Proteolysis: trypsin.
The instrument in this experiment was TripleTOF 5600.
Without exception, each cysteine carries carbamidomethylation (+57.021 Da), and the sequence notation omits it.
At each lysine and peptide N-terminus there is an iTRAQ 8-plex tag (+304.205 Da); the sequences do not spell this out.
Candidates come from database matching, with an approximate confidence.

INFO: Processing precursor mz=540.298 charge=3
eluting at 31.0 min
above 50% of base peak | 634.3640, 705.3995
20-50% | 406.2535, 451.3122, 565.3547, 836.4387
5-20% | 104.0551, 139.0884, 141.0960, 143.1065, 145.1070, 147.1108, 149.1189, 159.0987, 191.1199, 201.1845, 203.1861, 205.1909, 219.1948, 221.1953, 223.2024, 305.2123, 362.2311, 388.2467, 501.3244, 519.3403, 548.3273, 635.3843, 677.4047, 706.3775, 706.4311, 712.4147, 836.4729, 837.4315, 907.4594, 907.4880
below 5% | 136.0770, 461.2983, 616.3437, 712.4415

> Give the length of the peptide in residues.
The peptide has 9 residues.

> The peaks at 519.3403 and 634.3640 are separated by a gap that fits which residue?
The match is aspartate (D): gap 115.0237, residue mass 115.0269.

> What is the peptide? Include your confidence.
TLDAMAFNK (confidence 90%)

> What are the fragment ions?
406.25 is b(1), 451.31 is y(1), 501.32 is b(2)-H2O, 519.34 is b(2), 548.33 is y(2)-NH3, 565.35 is y(2), 634.36 is b(3), 677.40 is a(4), 705.40 is b(4), 712.41 is y(3), 836.44 is b(5)

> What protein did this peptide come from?
Beta-hexosaminidase subunit beta (HEXB, P49614), residues 196 to 204.

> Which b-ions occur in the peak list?
b1, b2, b3, b4 and b5.